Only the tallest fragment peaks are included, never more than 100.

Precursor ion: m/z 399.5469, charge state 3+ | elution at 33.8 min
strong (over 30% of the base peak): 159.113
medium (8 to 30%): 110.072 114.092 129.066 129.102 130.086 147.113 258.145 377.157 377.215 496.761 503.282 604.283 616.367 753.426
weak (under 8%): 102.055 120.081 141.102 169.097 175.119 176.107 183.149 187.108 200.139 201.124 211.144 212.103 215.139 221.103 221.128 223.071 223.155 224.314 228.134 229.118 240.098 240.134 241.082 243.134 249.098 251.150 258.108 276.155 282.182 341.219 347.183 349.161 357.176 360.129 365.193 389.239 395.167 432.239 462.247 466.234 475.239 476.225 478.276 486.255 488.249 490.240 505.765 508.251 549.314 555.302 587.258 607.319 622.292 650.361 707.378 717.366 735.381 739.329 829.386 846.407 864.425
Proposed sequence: SVEQHLNLEK
Chance of being right: 99%
Modifications: none
Precursor error: -0.7 ppm
Bond coverage: 8 of 9
Stretches of unproven order: E3-Q4
Labelled peaks: a2 (159.113), y1 (147.113), y1-NH3 (130.086), y1-H2O (129.102), H immonium (110.072), y8-H2O(2+) (496.761), y6 (753.426), internal EQH-H2O (377.157), y2-H2O (258.145), y5 (616.367), y6(2+) (377.215), y4 (503.282), E immonium (102.055), y2 (276.155), b2 (187.108), internal EQH (395.167), y3 (389.239), internal EQ-H2O (240.098), y7-H2O(2+) (432.239), internal HL (251.150), internal LN (228.134), internal HLNL (478.276), y8(2+) (505.765), internal VE-CO (201.124), b2-H2O (169.097), internal HLN (365.193), internal VEQ (357.176), internal EQ (258.108), internal LE (243.134), internal LE-CO (215.139), internal LN-CO (200.139), internal EQHL (508.251), y9(2+) (555.302), y4-NH3 (486.255), internal HL-CO (223.155), internal VE (229.118), internal LNL (341.219)

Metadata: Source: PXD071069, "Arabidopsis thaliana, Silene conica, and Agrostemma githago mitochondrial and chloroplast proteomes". The study asks how loss of mitochondrial tRNA and ribosomal protein genes has reshaped the mitochondrial translation machinery, by comparing proteomes of purified mitochondria, purified chloroplasts and total leaf tissue across flowering plants with different mitochondrial gene content. Two biological replicates were taken per species and sample type. This subset holds the Arabidopsis thaliana purified chloroplast replicates. The sample: organism: Arabidopsis thaliana; strain: Col-0; material: purified chloroplasts from rosette leaves; time: about 9 weeks after sowing; medium: potting mix, short day (10 h light); extract: PreOmics iST lysis, S-trap tryptic digest. Proteins were digested with trypsin. Which instrument and fragmentation? Q Exactive HF and HCD.